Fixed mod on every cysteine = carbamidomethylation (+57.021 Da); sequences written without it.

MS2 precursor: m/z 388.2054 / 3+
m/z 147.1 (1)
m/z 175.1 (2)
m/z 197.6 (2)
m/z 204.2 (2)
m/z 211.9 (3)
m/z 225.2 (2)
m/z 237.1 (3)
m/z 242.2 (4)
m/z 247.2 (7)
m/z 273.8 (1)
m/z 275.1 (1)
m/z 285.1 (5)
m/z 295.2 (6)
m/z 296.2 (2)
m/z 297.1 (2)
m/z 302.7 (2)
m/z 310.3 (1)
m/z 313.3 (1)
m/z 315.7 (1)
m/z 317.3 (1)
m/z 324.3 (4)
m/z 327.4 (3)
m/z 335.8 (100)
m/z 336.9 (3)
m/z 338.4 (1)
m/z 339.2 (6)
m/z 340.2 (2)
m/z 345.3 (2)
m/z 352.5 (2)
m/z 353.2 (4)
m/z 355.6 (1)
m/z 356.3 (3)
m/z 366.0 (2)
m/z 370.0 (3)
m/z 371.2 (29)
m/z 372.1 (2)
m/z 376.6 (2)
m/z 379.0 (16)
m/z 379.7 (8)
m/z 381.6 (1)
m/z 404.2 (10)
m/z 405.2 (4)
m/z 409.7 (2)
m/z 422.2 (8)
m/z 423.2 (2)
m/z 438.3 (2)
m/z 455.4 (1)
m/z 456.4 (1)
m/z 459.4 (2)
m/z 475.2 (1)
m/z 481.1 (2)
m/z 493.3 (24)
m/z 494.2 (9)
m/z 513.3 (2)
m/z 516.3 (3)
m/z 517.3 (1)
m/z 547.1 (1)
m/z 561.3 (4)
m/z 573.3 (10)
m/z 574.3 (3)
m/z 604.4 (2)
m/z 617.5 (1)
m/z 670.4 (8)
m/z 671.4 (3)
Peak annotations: 345.3: y3, 459.4: y4, 516.3: y5, 573.3: y6, 670.4: y7, 335.8: y7²⁺, 371.2: y8²⁺, 513.3: y10²⁺, 285.1: b2, 422.2: b3, 493.3: b4, 438.3: b9²⁺, 404.2: b3-H2O, 405.2: b3-H2O+i, 423.2: b3+i, 494.2: b4+i, 517.3: y5+i, 574.3: y6+i, 671.4: y7+i
Ranked matches:
1. HFHAPGGNGIR, 99%
Elemental formula: C51H75N19O13
Monoisotopic mass: 1161.5792 Da
Precursor error: +13.0 ppm
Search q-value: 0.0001

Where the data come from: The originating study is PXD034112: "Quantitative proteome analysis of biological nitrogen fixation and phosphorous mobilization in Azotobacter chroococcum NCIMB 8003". The sample: organism: Azotobacter chroococcum; strain: NCIMB 8003; material: cells. Digestion of the proteins employed trypsin. Instrument = Orbitrap Fusion; fragmentation = CID. Low-resolution MS/MS; allow 0.5 m/z on fragment masses.